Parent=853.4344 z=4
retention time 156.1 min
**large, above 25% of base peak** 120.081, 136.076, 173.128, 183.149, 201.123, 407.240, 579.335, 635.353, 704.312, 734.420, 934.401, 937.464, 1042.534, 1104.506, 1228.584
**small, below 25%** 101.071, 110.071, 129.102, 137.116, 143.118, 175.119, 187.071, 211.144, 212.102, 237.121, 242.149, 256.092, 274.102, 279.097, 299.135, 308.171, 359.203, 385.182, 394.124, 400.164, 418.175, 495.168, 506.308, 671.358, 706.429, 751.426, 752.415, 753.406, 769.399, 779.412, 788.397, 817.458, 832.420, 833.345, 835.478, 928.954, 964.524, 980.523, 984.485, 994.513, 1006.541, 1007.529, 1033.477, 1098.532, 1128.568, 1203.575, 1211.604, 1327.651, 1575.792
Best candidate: GLHVVEVTYDDVPIPNSPFKVAVTEGC[+57.0215]QPSR 99%
Modified residues: carbamidomethylation on C27
Calculated mass: 3409.6976 Da
Explained intensity: 74%
Cleavages seen: 16 of 30
Protein's organism: Homo sapiens
Order not shown by the fragments: G1-H3, T8-D11, P13-I14, P15-S17, P18-K20, T24-E25, G26-Q28, P29-S30
Fragment assignments: {"y_1": 175.119, "y_3": 359.203, "y_6": 704.312, "y_8": 934.401, "y_9": 1033.477, "y_10": 1104.506, "y_11": 1203.575, "y_14": 1575.792, "y_14++": 788.397, "y_17++": 937.464, "y_19++": 1042.534, "b_3": 308.171, "b_4": 407.240, "b_5": 506.308, "b_6": 635.353, "b_7": 734.420, "b_11": 1228.584, "b_12": 1327.651, "b_14++": 769.399, "y_17-NH3++": 928.954, "b_8-H2O": 817.458, "b_9-H2O": 980.523, "a_2": 143.118, "a_7": 706.429, "int(VT-CO)": 173.128, "int(PI-CO)": 183.149, "int(EG)": 187.071, "int(VT)": 201.123, "int(PI)": 211.144, "int(PN)": 212.102, "int(YD)": 279.097, "int(PNS)": 299.135, "int(YDD)": 394.124, "int(TYDD)": 495.168, "Q immonium": 101.071, "H immonium": 110.071, "F immonium": 120.081, "Y immonium": 136.076}

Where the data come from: The sample analysed here came from Homo sapiens. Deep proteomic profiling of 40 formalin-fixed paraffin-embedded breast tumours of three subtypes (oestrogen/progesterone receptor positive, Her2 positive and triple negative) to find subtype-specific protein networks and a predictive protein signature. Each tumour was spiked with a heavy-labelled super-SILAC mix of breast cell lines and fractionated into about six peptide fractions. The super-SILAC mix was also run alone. The sample: material: breast tumour tissue (FFPE) spiked with super-SILAC mix. Proteolysis was carried out with trypsin. Fragmentation was carried out by HCD.